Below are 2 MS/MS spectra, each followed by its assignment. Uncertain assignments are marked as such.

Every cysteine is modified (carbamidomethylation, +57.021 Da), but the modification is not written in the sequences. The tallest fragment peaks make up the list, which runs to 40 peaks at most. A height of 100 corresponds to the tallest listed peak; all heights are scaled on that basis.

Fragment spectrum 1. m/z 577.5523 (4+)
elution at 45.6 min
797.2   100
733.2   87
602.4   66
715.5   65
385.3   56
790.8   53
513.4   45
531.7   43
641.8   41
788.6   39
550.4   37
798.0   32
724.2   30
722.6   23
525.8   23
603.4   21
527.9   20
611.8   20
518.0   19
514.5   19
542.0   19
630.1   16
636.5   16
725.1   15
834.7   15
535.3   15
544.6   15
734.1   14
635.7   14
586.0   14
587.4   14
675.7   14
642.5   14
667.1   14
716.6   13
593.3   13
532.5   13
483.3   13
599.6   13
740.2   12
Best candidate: KAAMEALQS[Formyl]QALHATSQQPLR 70%; or KAAMEALQSQALHAT[Formyl]SQQPLR 10%
The fragments leave the site open.
Annotated peaks under the best match: 385.3 is y3 | 513.4 is y4 | 675.7 is y12 2+ | 733.2 is y13 2+ | 797.2 is y14 2+ | 531.7 is y14 3+ | 602.4 is b6 | 715.5 is b7 | 740.2 is b14 2+ | 790.8 is b15 2+ | 641.8 is b18 3+ | 514.5 is y4 13C | 603.4 is b6 13C | 716.6 is b7 13C

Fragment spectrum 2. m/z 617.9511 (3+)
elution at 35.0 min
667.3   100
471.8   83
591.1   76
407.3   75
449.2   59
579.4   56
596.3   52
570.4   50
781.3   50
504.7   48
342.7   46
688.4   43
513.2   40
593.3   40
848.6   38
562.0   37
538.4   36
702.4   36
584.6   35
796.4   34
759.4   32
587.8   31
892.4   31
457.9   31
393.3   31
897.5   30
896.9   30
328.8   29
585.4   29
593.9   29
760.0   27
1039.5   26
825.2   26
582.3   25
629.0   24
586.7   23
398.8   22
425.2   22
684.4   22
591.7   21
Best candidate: RRELEEET[Formyl]NAFNCR 90%
Modified residues: formylation on T8
Bond coverage: 9 of 13
Annotated peaks: 449.2 is y3 | 596.3 is y4 | 667.3 is y5 | 781.3 is y6 | 1039.5 is y8 | 848.6 is y13 2+ | 684.4 is b5 | 342.7 is b5 2+ | 407.3 is b6 2+ | 471.8 is b7 2+ | 593.3 is b9 2+ | 629.0 is b10 2+ | 702.4 is b11 2+ | 759.4 is b12 2+ | 425.2 is b3-NH3 | 584.6 is y9 2+ or b9-H2O 2+

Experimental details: Organism(s): Rattus norvegicus. Affinity purification from solubilized rat brain membranes; SDS-PAGE, silver stain, lanes cut in two, in-gel trypsin digestion; nano-LC C18 reversed phase, Orbitrap Elite, positive ESI, CID top-10 data-dependent acquisition. Sample details: material: brain membranes; extract: affinity purified protein complexes, in-gel tryptic digest. Digestion was done with trypsin. These spectra were measured on LTQ Orbitrap Elite. Fragment m/z values are accurate only to about 0.5.